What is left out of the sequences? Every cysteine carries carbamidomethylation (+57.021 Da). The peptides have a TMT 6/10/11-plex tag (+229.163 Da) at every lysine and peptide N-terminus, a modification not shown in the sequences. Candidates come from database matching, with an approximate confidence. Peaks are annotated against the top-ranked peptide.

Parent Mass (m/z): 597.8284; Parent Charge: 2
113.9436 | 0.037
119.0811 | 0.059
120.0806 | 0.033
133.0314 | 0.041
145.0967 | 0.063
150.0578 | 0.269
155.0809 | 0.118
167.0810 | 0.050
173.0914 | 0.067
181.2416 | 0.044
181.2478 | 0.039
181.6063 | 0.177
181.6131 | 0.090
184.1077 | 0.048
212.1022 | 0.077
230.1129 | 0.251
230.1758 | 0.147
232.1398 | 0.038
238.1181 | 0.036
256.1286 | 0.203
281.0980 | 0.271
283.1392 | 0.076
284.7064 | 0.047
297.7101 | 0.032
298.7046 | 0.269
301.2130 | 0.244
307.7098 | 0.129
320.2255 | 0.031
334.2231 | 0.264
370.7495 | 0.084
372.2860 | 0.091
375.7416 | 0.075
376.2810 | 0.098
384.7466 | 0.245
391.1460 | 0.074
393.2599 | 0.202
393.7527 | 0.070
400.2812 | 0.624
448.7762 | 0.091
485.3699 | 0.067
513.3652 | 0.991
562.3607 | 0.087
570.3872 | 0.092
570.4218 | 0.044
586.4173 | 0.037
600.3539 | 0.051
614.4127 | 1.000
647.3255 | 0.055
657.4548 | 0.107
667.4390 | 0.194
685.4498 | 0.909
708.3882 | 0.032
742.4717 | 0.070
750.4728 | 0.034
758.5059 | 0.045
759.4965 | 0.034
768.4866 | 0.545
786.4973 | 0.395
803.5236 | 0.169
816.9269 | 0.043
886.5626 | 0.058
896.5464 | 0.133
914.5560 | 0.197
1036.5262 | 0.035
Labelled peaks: 150.06 [y1 +M]; 281.10 [y2 +M]; 301.21 [b1 +A]; 400.28 [b2 +V]; 513.37 [b3 +I]; 614.41 [b4 +T]; 685.45 [b5 +A]; 786.50 [b6 +T]; 914.56 [b7 +Q]; 667.44 [b5-H2O]; 768.49 [b6-H2O]; 896.55 [b7-H2O]; 372.29 [a2]; 485.37 [a3]; 586.42 [a4]; 657.45 [a5]; 758.51 [a6]; 886.56 [a7]; 145.10 [internal TA-CO]; 155.08 [internal TA-H2O]; 173.09 [internal TA]
Rank 1: AVITATQMM (0.99)
Formula: C48[13C]4H92N11[15N]O15S2
Calculated monoisotopic mass: 1193.6351 Da
Precursor mass error: +6.0 ppm
Intensity explained: 62%
Bonds covered: 8 of 8
From protein: Pyruvate kinase II (pykA, P21599)
Location: 279-287
Measured neutral mass: 1193.642 Da
Termini: one end was not made by the enzyme

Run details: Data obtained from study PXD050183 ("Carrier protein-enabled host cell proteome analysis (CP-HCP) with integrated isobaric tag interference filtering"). Organism of origin: Escherichia coli. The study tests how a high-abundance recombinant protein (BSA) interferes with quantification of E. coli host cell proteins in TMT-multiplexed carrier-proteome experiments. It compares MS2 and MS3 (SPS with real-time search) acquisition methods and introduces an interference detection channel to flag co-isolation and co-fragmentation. Proteins were proteolysed with trypsin. The peptide ions were fragmented by HCD; the mass spectrometer was Orbitrap Fusion.